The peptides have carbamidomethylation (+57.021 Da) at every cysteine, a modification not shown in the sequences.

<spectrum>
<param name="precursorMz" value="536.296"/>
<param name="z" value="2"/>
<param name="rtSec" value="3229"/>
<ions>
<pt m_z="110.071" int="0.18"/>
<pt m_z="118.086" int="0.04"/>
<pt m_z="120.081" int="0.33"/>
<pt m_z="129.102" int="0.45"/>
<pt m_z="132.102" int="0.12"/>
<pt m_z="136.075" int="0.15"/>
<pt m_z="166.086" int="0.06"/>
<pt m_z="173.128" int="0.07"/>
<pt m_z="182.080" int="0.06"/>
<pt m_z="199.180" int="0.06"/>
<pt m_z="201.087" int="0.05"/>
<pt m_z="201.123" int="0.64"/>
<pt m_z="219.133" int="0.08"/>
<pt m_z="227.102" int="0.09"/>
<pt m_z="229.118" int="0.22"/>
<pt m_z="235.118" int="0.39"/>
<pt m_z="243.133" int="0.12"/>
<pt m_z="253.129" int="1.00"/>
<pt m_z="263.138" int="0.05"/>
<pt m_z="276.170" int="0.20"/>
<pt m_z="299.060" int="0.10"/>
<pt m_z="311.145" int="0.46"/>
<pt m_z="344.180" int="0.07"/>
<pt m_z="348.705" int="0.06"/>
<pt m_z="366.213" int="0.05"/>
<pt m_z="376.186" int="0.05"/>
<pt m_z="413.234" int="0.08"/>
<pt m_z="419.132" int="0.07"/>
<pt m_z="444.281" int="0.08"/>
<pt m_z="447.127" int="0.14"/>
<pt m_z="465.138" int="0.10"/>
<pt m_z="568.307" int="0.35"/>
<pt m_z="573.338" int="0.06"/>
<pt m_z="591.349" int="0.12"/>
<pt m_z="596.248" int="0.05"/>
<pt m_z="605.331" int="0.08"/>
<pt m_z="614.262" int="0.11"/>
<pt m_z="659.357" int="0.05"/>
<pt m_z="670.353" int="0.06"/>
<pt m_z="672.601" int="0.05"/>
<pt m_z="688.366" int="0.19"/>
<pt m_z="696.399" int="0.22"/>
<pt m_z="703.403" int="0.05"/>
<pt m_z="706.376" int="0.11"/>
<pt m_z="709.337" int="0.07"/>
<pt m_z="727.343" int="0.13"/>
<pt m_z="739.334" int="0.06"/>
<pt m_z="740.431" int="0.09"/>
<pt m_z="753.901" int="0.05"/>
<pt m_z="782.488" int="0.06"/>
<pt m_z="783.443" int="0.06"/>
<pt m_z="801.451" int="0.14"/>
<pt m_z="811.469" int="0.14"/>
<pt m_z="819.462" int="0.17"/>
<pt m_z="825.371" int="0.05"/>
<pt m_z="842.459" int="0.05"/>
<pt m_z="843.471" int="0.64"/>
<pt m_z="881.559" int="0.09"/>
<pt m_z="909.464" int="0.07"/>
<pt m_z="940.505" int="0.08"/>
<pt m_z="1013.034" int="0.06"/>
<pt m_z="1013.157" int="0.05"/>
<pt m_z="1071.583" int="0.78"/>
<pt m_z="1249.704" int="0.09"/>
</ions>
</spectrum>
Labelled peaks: imm H (110.071); imm F (120.081); a2+ (201.123); b2+ (229.118); y2-H2O+ (235.118); y2+ (253.129); internal FK (276.170); y6++ (348.705); y3+ (366.213); b3+ (376.186); y7-H2O++ (413.234); internal KTTI (444.281); y5+ (568.307); b5+ (605.331); b6-H2O+ (688.366); y6+ (696.399); b6+ (706.376); b7-H2O+ (801.451); b7+ (819.462); y7+ (843.471); p+ (1071.583)
Top candidate: DIFKTTIPH
Est. probability: 0.99
Also possible: none
Mods: none; Molecular formula: C50H78N12O14; Calculated monoisotopic mass: 1070.5760 Da; Share of listed intensity explained: 59%; Bond coverage: 6 of 8; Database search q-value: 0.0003; Measured neutral mass: 1070.577 Da

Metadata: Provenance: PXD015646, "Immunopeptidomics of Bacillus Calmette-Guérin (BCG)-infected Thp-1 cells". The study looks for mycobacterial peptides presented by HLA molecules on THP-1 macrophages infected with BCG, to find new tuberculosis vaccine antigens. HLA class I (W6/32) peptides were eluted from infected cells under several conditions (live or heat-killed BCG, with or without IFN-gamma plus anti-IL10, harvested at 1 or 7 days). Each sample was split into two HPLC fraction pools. Recorded for this sample: organism: Homo sapiens infected with Mycobacterium bovis BCG; strain: THP-1; material: macrophage-like cells (PMA-differentiated); treatment: infection with BCG-GFP; extract: HLA class I-bound peptides (W6/32 immunoprecipitation); fraction: pooled odd HPLC fractions. No digest: the peptides were measured without adding a protease. The instrument in this experiment was Orbitrap Fusion Lumos.